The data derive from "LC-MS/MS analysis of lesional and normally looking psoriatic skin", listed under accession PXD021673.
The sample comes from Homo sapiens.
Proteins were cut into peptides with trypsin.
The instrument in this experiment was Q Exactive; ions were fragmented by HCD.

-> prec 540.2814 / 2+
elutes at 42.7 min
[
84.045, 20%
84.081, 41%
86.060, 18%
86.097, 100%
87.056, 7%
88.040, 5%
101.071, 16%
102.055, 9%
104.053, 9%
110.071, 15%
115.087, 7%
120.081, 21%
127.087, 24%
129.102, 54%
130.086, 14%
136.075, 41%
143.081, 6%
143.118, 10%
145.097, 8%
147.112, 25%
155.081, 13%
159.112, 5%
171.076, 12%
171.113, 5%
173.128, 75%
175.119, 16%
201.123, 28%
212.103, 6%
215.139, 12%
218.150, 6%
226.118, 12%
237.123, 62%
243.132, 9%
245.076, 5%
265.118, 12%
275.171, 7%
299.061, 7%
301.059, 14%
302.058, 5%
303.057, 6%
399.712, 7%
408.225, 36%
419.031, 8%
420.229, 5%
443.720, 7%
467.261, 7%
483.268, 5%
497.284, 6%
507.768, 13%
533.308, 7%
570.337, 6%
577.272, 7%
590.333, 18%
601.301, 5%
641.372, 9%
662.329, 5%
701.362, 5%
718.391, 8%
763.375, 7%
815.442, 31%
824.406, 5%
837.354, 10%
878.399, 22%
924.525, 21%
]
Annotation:
y1 147.11
y2 218.15
y4 420.23
y5 533.31
y6 590.33
y7 718.39
y8 815.44
y8++ 408.23
b2 265.12
y1-H2O 129.10
y1-NH3 130.09
y2-NH3 201.12
y7-NH3 701.36
y8-NH3++ 399.71
a2 237.12
int(GL-CO) 143.12
int(GL) 171.11
int(PQ) 226.12
int(PQGLA) 467.26
Q-NH3 immonium 84.05
K-NH3 immonium 84.08
L/I immonium 86.10
Q immonium 101.07
M immonium 104.05
Y immonium 136.08
Suggested sequence: TYPQGLAMAK
Match confidence: confident
Alternative assignments: none in contention
Molecular formula: C48H78N12O14S
Calculated mass: 1078.5481 Da
Error: +0.1 ppm
Matched intensity: 57%
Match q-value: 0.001
Protein: Ras-related C3 botulinum toxin substrate 1 (RAC1, P63000)
Protein positions: 138-147
Taxon: Homo sapiens
Specificity: one end was not made by the enzyme
Residues whose order the peaks leave open: T1-Y2, A7-M8